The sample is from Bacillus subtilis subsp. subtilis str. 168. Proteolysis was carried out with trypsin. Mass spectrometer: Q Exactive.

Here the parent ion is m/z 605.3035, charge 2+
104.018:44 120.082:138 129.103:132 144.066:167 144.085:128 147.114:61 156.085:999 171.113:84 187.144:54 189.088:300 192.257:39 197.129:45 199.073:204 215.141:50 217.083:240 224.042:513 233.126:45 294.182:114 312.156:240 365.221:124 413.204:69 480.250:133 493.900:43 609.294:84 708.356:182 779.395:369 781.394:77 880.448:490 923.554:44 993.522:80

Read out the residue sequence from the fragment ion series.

Precursor at m/z 605.3035 and 2+, hence neutral mass 1208.592 Da.

y series | from C-terminus | start H2O + H+ (19.018):
y1 147.114: +128.096 = K
y2 294.182: +147.068 = F
y3 365.221: +71.039 = A
y4 480.250: +115.029 = D
y5 609.294: +129.044 = E
y6 708.356: +99.062 = V
y7 779.395: +71.039 = A
y8 880.448: +101.053 = T
y9 993.522: +113.074 = L/I
Remainder from the last y ion to MH+: 216.08 = tentatively C + L/I, or D + T, or E + S, order unknown

Sequence with mass gaps: [gap 216.08]LTAVEDAFK. L = Leu or Ile.

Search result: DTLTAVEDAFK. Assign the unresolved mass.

216.08 Da is DT, whose residues add up to 216.075.
Peptide mass: 1208.592 Da (calculated).

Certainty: 0.99
Interpreted peaks:
* 120.082 = Imm-F
* 129.103 = y1-H2O
* 147.114 = y1
* 171.113 = AV internal
* 187.144 = TL-CO internal
* 189.088 = a2
* 197.129 = TL-H2O internal
* 199.073 = b2-H2O
* 215.141 = TL internal
* 217.083 = b2
* 294.182 = y2
* 312.156 = b3-H2O
* 365.221 = y3
* 413.204 = b4-H2O
* 480.250 = y4
* 609.294 = y5
* 708.356 = y6
* 779.395 = y7
* 880.448 = y8
* 993.522 = y9